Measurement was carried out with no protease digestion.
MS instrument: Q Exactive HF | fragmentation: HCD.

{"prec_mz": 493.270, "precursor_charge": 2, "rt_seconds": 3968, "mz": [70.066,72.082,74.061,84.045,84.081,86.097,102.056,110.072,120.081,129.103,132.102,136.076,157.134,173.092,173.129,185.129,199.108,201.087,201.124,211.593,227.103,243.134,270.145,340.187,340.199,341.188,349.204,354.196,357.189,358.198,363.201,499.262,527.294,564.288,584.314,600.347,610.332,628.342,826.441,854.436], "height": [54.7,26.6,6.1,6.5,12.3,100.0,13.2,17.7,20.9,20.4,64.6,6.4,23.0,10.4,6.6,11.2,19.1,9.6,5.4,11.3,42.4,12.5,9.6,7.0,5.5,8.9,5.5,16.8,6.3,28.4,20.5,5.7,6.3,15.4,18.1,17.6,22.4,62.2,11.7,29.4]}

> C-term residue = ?
It is leucine or isoleucine (L/I).

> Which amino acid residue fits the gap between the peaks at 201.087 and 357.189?
The difference is 156.102, which corresponds to arginine (R), residue mass 156.101.

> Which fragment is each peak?
y1 +L = 132.102; y3 +PE = 358.198; b2 +AE = 201.087; b3 +R = 357.189; b5 +LG = 527.294; b6 +T = 628.342; b7(2+) +P = 363.201; b8 +E = 854.436; y2-H2O = 243.134; y3-H2O = 340.187; b6-H2O = 610.332; b7-H2O(2+) = 354.196; a2 = 173.092; a6 = 600.347; a8 = 826.441; internal TP = 199.108; internal PE = 227.103; P immonium = 70.066; T immonium = 74.061; E-H2O immonium = 84.045; L/I immonium = 86.097; E immonium = 102.056

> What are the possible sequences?
AERLGTPEL
P(correct): 99%
Alternative assignments: none close

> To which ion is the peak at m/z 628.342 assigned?
The signal at m/z 628.342 is annotated b6: the first 6 residues (AERLGT), charge 1+.

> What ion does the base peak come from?
The ion observed at m/z 86.097 is L/I immonium. It represents the immonium ion of leucine or isoleucine.

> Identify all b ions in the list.
b2, b3, b5, b6, b7 and b8.